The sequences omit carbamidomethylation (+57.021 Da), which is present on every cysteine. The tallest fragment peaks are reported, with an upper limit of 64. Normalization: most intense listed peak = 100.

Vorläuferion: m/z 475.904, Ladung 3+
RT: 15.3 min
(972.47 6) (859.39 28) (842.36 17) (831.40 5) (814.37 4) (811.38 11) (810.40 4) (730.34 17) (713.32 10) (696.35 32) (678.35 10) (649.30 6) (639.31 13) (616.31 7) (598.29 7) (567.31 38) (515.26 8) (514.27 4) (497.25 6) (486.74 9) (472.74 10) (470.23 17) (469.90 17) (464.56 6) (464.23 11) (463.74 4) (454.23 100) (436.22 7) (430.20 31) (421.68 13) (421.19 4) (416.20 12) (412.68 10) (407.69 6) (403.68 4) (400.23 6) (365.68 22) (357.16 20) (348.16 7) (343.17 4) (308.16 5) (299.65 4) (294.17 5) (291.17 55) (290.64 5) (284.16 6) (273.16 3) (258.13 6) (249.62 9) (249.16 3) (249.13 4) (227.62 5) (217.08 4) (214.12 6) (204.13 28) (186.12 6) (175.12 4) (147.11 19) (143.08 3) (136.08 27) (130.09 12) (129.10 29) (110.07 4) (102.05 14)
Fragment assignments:
y(1) +K	147.11
y(2) +G	204.13
y(3) +S	291.17
y(4) +Y	454.23
y(4)^2	227.62
y(5) +I	567.31
y(5)^2	284.16
y(6) +E	696.35
y(7) +N	810.40
y(11)^2	649.30
b(3) +KRD	400.23
b(4) +N(deam)	515.26
b(4)^2	258.13
b(5) +T	616.31
b(6) +N	730.34
b(6)^2	365.68
b(7) +E	859.39
b(7)^2	430.20
b(8) +I	972.47
b(8)^2	486.74
y(1)-H2O	129.10
y(1)-NH3	130.09
y(2)-H2O	186.12
y(3)-H2O	273.16
y(4)-H2O	436.22
y(6)-H2O	678.35
b(4)-H2O	497.25
b(4)-H2O^2	249.13
b(4)-NH3^2	249.62
b(5)-H2O	598.29
b(5)-H2O^2	299.65
b(6)-NH3	713.32
b(6)-NH3^2	357.16
b(7)-NH3	842.36
b(7)-H2O^2	421.19
b(7)-NH3^2	421.68
precursor-H2O^3	469.90
precursor-NH3^3	470.23
int(N(deam)T)	217.08
immonium E	102.05
immonium Y	136.08
Top candidate: KRDN(deam)TNEIYSGK
Probability: 0.85
Could also be: KRDNTN(deam)EIYSGK 0.15
The peaks do not settle the modification site.
Elemental formula: C59H96N18O23 | Neutral mass: 1424.690 Da

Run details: Sample origin: Homo sapiens. The peptides result from digestion with trypsin. Note that fragmentation was by HCD.